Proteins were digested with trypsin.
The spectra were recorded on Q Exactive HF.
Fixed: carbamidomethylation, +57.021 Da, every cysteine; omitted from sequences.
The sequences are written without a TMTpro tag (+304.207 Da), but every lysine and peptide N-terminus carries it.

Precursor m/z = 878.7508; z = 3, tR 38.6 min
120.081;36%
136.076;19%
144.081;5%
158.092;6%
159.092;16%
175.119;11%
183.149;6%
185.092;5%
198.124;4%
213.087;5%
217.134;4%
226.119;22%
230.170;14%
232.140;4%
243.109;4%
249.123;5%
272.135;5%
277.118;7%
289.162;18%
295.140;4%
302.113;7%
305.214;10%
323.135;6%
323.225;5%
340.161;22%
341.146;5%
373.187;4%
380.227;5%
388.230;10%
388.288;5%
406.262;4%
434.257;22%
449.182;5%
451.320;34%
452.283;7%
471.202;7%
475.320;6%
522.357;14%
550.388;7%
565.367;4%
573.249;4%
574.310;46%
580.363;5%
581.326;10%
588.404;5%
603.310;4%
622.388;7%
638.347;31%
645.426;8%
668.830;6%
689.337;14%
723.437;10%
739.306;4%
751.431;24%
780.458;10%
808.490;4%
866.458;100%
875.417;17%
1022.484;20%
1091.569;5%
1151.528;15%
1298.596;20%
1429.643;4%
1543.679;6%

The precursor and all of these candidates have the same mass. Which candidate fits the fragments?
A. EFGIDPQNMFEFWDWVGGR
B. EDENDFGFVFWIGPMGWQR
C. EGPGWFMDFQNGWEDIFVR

A
For the b and y ions, the match counts are 18 for A, 2 for B and 2 for C.

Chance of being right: 99%
Interpreted peaks:
866.46	b5
574.31	y5
120.08	Imm-F
638.35	b3
751.43	b4
340.16	internal-PQN
434.26	b1
226.12	internal-PQ
1022.48	y8
1298.60	y10
289.16	y3
875.42	y7
159.09	Imm-W
1151.53	y9
689.34	y6
175.12	y1
723.44	a4
581.33	b2
305.21	intact tag
388.23	y4
302.11	internal-WD
277.12	internal-FE
471.20	internal-PQNM
158.09	y1-NH3
1543.68	y12
341.15	internal-DPQ
249.12	internal-FE-CO
449.18	internal-FWD
213.09	internal-DP
185.09	internal-DP-CO
1091.57	b7
272.14	y3-NH3
198.12	internal-PQ-CO
232.14	y2
1429.64	y11
406.26	a1
243.11	internal-QN